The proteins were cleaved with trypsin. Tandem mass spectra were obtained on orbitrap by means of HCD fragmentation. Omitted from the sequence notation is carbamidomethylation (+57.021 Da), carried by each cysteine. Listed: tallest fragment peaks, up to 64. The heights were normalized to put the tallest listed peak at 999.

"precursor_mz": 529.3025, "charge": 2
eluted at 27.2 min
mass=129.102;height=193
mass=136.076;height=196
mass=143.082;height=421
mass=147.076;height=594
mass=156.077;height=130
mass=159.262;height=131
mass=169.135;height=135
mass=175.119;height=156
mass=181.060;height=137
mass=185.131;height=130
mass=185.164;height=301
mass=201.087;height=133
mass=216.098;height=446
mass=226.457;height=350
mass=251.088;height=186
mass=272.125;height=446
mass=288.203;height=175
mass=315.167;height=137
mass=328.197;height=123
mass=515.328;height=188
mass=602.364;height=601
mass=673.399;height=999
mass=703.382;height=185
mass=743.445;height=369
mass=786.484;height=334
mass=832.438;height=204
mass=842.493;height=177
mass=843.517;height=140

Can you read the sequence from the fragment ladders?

The precursor sits at m/z 529.3025 with charge 2+, so the neutral mass is 1056.590 Da.

y ions in order from the C-terminus, measured from water plus a proton (19.018):
y1 175.119: +156.101 = R
y ion 515.328: +340.209 = a gap, not read here
y ion 602.364: +87.036 = S
y ion 673.399: +71.035 = A
y ion 786.484: +113.085 = L/I
Step from the last y ion to MH+: 271.11 = tentatively D + R, order unknown

The b ladder begins at 1.007 (a proton) and is read from the N-terminus:
b2 143.082: +142.075 = maybe A + A
b3 272.125: +129.043 = E

These steps get as far as <142.075>ELAS<340.209>R, leaving the gaps open. Mass does not tell L from I, so L stands for either.

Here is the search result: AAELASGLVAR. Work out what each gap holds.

AA accounts for the 142.075 gap (calc. 142.074).
GLVA accounts for the 340.209 gap (calc. 340.211).
The peptide's calculated mass is 1056.593 Da.

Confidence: 99%
Marked peaks: [(175.12, "y1+"), (515.33, "y5+"), (602.36, "y6+"), (673.40, "y7+"), (786.48, "y8+"), (143.08, "b2+"), (272.13, "b3+"), (328.20, "y3-NH3+"), (185.13, "LA internal"), (201.09, "AE internal"), (216.10, "ASG internal")]